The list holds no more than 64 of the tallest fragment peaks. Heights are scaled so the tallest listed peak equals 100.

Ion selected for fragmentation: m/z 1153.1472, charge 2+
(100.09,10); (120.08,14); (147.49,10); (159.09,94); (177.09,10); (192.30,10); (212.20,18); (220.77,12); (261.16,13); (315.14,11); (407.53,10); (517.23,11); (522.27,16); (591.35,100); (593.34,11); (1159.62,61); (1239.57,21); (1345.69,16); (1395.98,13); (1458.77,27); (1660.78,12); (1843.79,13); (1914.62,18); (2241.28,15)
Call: VLFNFLILDAPSPSSLPAYLK
Estimated confidence: tentative, 60%
Competing matches: something unlisted, tentative, 40%
Fragment annotation: 591.35 y5+, 1159.62 y11+, 1345.69 y13+, 1458.77 y14+, 522.27 internal LFNF, 120.08 Imm-F

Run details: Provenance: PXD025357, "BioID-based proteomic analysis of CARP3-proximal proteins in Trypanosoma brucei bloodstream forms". Taxonomy: Trypanosoma brucei. Sample details: material: cells; time: bloodstream form. Protein digestion was performed with trypsin. The mass spectrometer was Q Exactive. Fragment m/z values are singly charged equivalents where a charge could be assigned, and as recorded otherwise.